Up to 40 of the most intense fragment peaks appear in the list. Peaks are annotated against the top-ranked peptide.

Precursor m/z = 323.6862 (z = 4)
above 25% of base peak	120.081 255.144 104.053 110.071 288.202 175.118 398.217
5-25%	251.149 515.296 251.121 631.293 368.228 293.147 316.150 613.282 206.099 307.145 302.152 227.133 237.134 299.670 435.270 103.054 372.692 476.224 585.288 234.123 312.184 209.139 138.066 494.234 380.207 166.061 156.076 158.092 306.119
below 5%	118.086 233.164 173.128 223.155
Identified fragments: 120.081 -> immonium F, 110.071 -> immonium H, 288.202 -> y2, 175.118 -> y1, 251.149 -> int HL, 631.293 -> b5, 316.150 -> b5++, 613.282 -> b5-H2O, 307.145 -> b5-H2O++, 435.270 -> y3, 372.692 -> b6++, 476.224 -> b4-H2O, 494.234 -> b4, 158.092 -> y1-NH3, 306.119 -> b2-H2O, 223.155 -> int HL-CO
Hits:
- EH(cam)VAHLLFLR | 35%
- (cam)-EHVAHLLFLR | 30%
- E(cam)HVAHLLFLR | 5%
- anything else | 30%
Positional isomers that this scan does not fully resolve.

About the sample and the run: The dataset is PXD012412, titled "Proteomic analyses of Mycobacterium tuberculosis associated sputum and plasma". The study's record names Mycobacterium tuberculosis and Homo sapiens. Experimental condition: extract: FASP tryptic digest. The protease used was trypsin. Fragmentation by HCD; spectra measured on Q Exactive.